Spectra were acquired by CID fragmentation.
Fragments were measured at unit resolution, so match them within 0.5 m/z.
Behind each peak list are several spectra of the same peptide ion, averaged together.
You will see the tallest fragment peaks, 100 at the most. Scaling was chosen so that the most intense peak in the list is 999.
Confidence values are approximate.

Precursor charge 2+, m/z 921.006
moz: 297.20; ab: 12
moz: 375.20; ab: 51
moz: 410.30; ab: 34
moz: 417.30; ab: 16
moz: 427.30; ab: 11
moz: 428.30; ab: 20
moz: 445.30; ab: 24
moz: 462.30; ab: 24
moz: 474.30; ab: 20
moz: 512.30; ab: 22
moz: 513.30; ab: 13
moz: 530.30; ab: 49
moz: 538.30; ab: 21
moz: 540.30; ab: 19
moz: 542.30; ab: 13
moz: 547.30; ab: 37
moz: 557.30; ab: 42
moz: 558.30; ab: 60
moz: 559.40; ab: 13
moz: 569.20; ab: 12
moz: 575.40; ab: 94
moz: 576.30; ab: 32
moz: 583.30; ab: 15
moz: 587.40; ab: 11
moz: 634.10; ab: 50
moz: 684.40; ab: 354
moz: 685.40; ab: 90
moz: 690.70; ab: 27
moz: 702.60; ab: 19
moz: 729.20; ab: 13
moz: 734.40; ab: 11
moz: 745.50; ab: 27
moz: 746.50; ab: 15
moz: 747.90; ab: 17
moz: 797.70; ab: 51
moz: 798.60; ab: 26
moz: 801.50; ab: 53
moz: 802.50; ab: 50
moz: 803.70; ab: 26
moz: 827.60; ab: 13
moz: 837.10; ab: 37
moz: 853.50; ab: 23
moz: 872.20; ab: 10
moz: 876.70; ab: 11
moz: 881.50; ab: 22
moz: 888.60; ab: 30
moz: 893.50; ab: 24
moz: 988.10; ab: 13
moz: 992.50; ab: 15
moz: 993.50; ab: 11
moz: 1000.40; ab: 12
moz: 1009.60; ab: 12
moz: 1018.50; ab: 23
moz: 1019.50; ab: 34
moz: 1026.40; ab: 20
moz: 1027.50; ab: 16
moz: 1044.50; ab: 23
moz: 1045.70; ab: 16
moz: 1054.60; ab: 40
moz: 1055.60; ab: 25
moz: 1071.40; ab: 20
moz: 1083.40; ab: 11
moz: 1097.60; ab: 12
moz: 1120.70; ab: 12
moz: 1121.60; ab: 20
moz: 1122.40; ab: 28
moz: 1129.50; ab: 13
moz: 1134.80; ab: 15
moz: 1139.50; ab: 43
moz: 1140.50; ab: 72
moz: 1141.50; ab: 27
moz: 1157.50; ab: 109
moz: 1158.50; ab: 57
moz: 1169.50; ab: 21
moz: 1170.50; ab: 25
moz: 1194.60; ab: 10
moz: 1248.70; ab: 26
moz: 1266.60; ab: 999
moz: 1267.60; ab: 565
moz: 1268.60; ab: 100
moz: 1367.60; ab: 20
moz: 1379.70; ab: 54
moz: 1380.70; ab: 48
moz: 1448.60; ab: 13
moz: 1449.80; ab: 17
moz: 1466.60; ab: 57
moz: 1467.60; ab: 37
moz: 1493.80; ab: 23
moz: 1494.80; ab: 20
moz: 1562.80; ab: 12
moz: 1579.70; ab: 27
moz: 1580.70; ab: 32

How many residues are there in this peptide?
Number of residues: 16.

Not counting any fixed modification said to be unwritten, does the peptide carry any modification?
No, there is none to report.

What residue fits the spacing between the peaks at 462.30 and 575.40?
With a residue mass of 113.08, leucine or isoleucine (L/I) matches the gap of 113.10.

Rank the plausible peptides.
FSLNLPDEQIPLVIDK (99%)

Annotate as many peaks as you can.
y3 = 375.20, b4-NH3 = 445.30, b4 = 462.30, y4 = 474.30, a5 = 547.30, b5-H2O = 557.30, b5-NH3 = 558.30, b5-NH3 isotope = 559.40, b5 = 575.40, b5 isotope = 576.30, y6 = 684.40, y6 isotope = 685.40, b9-H2O = 1026.40, b9 = 1044.50, b9 isotope = 1045.70, y9 = 1054.60, y9 isotope = 1055.60, b10-H2O = 1139.50, b10-NH3 = 1140.50, b10-NH3 isotope = 1141.50, b10 = 1157.50, b10 isotope = 1158.50, y10 = 1169.50, y11-H2O = 1248.70, y11 = 1266.60, y11 isotope = 1267.60, y12 = 1379.70, y12 isotope = 1380.70, b13 = 1466.60, b13 isotope = 1467.60, y13 = 1493.80, y13 isotope = 1494.80, b14 = 1579.70, b14 isotope = 1580.70